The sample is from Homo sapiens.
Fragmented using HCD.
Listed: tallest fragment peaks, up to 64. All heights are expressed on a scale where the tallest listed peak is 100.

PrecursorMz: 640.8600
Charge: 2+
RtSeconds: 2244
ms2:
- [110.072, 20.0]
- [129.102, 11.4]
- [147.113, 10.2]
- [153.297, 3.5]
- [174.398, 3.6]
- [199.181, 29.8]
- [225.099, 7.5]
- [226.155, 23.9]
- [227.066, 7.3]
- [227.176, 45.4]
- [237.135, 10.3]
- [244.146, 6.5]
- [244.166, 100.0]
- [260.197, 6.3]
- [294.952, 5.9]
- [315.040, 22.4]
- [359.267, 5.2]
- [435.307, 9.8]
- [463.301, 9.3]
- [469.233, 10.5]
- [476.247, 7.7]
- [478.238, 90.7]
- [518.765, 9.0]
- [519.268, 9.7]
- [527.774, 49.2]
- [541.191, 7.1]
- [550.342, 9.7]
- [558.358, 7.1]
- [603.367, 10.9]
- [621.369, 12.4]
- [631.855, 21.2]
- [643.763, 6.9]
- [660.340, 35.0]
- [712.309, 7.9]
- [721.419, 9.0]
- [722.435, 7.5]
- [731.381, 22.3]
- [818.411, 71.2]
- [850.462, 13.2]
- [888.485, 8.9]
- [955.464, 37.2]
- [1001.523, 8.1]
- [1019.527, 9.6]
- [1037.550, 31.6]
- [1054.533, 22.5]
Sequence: LLVHSAPSTMPK - 99%
Molecular formula: C57H97N15O16S | Calculated monoisotopic mass: 1279.6958 Da | Intensity explained: 85% | Protein's organism: Homo sapiens | Stretches of unproven order: P7-S8, T9-M10
Annotated peaks: 110.072 is imm(H); 129.102 is y1-H2O; 147.113 is y1; 199.181 is a2; 225.099 is int. HS; 226.155 is y2-H2O; 227.176 is b2; 237.135 is int. VH; 244.166 is y2; 435.307 is a4; 463.301 is b4; 469.233 is y9-H2O^2+; 476.247 is y4; 478.238 is y9^2+; 518.765 is y10-H2O^2+; 519.268 is b10^2+; 527.774 is y10^2+; 550.342 is b5; 603.367 is b6-H2O; 621.369 is b6; 631.855 is precursor-H2O^2+; 660.340 is y6; 731.381 is y7; 818.411 is y8; 888.485 is b9-H2O; 955.464 is y9; 1019.527 is b10-H2O; 1037.550 is b10; 1054.533 is y10